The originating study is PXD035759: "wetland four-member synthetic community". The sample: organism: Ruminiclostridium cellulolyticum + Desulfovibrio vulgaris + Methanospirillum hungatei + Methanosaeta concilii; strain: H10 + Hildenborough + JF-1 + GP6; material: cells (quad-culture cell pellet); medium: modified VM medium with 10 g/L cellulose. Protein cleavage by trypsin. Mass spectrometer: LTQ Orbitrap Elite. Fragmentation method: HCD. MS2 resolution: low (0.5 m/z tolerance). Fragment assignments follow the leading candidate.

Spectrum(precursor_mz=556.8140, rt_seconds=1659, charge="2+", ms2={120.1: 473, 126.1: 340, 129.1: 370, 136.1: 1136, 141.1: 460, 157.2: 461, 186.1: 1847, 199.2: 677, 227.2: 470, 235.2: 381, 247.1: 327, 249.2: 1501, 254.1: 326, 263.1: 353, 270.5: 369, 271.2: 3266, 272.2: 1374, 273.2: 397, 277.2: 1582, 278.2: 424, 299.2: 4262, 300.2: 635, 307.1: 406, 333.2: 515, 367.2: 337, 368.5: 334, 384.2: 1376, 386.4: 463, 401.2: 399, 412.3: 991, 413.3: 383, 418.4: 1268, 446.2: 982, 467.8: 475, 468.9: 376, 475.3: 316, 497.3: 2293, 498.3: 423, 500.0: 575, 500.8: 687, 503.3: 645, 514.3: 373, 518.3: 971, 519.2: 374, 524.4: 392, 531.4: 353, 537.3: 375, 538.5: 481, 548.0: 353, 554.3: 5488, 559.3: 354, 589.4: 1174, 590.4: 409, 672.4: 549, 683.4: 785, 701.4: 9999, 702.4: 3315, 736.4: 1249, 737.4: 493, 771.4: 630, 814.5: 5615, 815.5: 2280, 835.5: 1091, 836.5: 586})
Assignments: 272.2 (y2 +PR), 497.3 (y4 +PQ), 554.3 (y5 +G), 701.4 (y6 +F), 814.5 (y7 +I), 186.1 (b3 +GGA), 299.2 (b4 +I), 412.3 (b5 +I), 559.3 (b6 +F), 157.2 (y1-H2O), 537.3 (y5-NH3), 683.4 (y6-H2O), 271.2 (a4), 384.2 (a5), 120.1 (immonium F), 413.3 (b5 M+1), 498.3 (y4 M+1), 702.4 (y6 M+1), 815.5 (y7 M+1)
Top hit: GGAIIFGPQPR
Match probability: 0.99
Modified residues: none
Mass error: -0.3 ppm
Share of listed intensity explained: 63%
Cleavages seen: 6 of 10
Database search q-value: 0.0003
Taxon: Nitratidesulfovibrio vulgaris
Order taken from the database: G1-A3, P8-Q9, P10-R11